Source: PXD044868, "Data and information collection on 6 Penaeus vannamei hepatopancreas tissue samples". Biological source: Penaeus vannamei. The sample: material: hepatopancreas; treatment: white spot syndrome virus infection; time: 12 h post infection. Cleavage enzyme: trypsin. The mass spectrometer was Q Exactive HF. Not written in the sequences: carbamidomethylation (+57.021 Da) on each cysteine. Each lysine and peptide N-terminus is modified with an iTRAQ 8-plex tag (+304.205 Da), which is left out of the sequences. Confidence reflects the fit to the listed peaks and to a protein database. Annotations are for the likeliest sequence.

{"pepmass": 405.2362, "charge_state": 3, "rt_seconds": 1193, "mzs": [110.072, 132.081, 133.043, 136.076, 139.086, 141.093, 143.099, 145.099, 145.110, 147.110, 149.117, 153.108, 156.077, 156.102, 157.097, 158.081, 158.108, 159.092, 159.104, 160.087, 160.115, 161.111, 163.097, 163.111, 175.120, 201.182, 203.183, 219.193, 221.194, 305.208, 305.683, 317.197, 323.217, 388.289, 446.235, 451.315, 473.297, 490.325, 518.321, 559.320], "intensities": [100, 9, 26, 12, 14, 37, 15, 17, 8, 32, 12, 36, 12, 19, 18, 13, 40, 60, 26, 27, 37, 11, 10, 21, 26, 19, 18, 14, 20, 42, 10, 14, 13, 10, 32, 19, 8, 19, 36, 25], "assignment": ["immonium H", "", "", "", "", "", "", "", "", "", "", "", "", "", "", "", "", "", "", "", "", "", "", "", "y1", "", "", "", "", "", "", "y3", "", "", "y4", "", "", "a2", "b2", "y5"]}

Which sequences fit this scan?
VNHLEAAR, 98%